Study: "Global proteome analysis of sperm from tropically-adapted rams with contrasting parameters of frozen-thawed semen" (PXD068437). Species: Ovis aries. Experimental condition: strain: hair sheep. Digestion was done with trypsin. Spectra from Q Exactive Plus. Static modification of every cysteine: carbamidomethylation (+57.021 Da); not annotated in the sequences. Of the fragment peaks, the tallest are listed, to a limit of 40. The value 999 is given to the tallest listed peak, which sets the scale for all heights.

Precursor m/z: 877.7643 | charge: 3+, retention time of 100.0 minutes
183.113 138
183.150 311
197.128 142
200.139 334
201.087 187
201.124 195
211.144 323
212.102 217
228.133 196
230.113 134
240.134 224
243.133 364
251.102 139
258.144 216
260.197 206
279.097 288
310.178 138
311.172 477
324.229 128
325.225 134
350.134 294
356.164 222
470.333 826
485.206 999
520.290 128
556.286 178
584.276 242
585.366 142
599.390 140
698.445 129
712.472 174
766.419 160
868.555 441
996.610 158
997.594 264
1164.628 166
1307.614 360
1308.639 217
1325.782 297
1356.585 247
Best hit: YDAMALGNHEFDNGVEGLIDPLLK - 90%
Modifications: none
Monoisotopic mass: 2630.2687 Da
Share of listed intensity explained: 28%
Backbone bonds with an ion: 8 of 23
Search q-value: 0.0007
Stretches of unproven order: Y1-D2, M4-V15, G17-L18, P21-L22, L23-K24
Identified fragments:
  260.197 y2
  470.333 y4
  585.366 y5
  698.445 y6
  868.555 y8
  997.594 y9
  279.097 b2
  350.134 b3
  251.102 a2
  324.229 internal PLL